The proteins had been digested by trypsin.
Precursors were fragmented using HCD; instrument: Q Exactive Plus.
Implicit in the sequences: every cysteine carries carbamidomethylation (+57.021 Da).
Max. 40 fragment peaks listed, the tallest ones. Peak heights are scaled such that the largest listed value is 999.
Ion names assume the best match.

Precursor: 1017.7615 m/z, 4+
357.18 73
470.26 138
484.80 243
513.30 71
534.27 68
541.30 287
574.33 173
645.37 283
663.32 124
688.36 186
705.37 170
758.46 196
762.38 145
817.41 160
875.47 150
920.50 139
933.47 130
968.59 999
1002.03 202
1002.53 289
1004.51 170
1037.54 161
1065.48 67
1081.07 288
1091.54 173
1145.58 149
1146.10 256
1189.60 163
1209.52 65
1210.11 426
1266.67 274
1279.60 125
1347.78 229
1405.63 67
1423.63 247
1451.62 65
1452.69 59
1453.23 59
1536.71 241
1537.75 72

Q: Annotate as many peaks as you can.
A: 574.33 y5+, 645.37 y6+, 758.46 y7+, 968.59 y9+, 484.80 y9++, 1347.78 y12+, 920.50 y16++, 1002.03 y17++, 1037.54 y18++, 1081.07 y19++, 1145.58 y20++, 1210.11 y21++, 1266.67 y22++, 357.18 b4+, 470.26 b5+, 541.30 b6+, 688.36 b7+, 817.41 b8+, 1065.48 b10+, 1279.60 b12+, 1423.63 b14+, 1536.71 b15+, 1405.63 b14-H2O+, 513.30 a6+, 1002.53 y17++ M+1

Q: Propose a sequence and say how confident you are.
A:
  AGVELAFETM[Oxidation]VDSGIIEESAYYESLHELPLIANTIAR (prob. 0.99)

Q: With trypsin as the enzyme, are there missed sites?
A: Missed cleavages: none.

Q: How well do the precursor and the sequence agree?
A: The deviation from the calculated m/z of 1017.7594 is +2.1 ppm.

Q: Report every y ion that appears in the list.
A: y5, y6, y7, y9, y12, y16, y17, y18, y19, y20, y21 and y22.

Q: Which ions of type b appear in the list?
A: b4, b5, b6, b7, b8, b10, b12, b14 and b15.